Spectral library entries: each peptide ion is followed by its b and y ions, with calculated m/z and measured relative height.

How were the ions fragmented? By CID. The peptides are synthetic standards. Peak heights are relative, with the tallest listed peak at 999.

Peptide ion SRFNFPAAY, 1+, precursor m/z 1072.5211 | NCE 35
391.2088 81 b3
421.2082 322 y4
505.2518 177 b4
568.2766 113 y5
652.3202 290 b5
682.3195 16 y6
749.3729 32 b6
820.4100 242 b7
829.3879 97 y7
891.4471 999 b8
985.4890 48 y8

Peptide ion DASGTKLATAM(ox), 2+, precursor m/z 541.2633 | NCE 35
166.0532 369 y1
187.0713 123 b2
237.0903 246 y2
274.1034 200 b3
331.1248 61 b4
338.1380 891 y3
404.7153 31 y8++
409.1751 154 y4
432.1725 246 b5
448.2313 645 y9++
483.7499 77 y10++
522.2592 246 y5
560.2675 169 b6
650.3542 369 y6
673.3515 200 b7
744.3887 999 b8
751.4019 261 y7
808.4233 446 y8
845.4363 384 b9
895.4553 369 y9
916.4734 692 b10

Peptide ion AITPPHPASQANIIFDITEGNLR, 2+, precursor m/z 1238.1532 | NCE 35
459.2674 40 y4
588.3100 10 y5
617.3406 50 b6
689.3577 40 y6
785.4304 20 b8
802.4418 160 y7
917.4687 40 y8
929.9865 20 y17++
998.5160 130 y18++
1000.5211 30 b10
1047.0424 20 y19++
1064.5371 70 y9
1071.5582 30 b11
1095.5687 999 y20++
1146.0925 160 y21++
1177.6212 70 y10
1185.6011 30 b12
1290.7052 10 y11
1298.6852 40 b13
1404.7482 40 y12
1411.7692 30 b14
1475.7853 40 y13
1558.8376 20 b15
1603.8439 20 y14
1673.8646 80 b16
1690.8759 40 y15
1761.9130 20 y16
1786.9486 20 b17
1858.9657 190 y17
1996.0247 10 y18

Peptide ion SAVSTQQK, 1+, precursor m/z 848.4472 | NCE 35
258.1448 130 b3
275.1714 80 y2
345.1768 40 b4
403.2299 100 y3
446.2245 60 b5
504.2776 380 y4
574.2831 230 b6
591.3097 999 y5
690.3781 519 y6
702.3417 240 b7
761.4152 40 y7